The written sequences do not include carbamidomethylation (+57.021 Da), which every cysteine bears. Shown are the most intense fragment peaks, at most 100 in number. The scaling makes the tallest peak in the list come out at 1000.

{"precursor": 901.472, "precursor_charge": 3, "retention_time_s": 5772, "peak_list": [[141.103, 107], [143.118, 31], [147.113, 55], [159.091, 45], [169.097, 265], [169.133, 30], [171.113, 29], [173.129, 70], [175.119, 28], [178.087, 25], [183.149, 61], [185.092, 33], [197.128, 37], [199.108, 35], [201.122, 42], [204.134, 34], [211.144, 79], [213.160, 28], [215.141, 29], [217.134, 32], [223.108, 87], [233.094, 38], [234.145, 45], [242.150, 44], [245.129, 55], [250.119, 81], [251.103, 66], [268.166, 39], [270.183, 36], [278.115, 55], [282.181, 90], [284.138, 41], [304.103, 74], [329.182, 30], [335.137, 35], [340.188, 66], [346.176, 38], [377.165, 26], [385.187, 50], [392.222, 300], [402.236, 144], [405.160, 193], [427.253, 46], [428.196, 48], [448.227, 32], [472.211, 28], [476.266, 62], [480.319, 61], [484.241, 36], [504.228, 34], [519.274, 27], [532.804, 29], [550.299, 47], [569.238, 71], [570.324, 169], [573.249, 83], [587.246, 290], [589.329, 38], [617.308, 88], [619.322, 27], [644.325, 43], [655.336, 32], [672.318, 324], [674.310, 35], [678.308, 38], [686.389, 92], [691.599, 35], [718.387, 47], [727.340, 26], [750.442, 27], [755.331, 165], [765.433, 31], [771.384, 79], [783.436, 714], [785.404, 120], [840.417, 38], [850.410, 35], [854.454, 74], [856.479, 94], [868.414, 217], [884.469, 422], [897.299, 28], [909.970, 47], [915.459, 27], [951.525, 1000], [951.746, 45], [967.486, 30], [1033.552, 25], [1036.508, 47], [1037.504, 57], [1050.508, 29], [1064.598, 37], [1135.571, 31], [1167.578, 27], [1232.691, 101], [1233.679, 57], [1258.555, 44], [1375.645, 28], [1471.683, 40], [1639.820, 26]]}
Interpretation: VLPFCPAVPWTSDPALPAPPGQAVSK, probability 90%
Formula: C126H192N30O34S; Theoretical neutral mass: 2701.3938 Da; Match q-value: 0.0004
Labelled peaks: y1 = 147.113, y2 = 234.145, y6 = 589.329, y7 = 686.389, y8 = 783.436, y8++ = 392.222, y10 = 951.525, y10++ = 476.266, y11 = 1064.598, y11++ = 532.804, y13 = 1232.691, y18++ = 909.970, b2 = 213.160, b5 = 617.308, b7 = 785.404, b8 = 884.469, y8-H2O = 765.433, a8 = 856.479, internal-PAV = 268.166, internal-PAL = 282.181, internal-PWT = 385.187, internal-PFC = 405.160, internal-CPAV = 428.196, internal-PPGQAV = 550.299, internal-PFCPA = 573.249, internal-PWTSD = 587.246, internal-PFCPAV = 672.318, W immonium = 159.091

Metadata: organism=Bos taurus. Sample conditions: material: anterior pituitary; time: 21 weeks of age. Digest: trypsin. Measured on Q Exactive HF (HCD).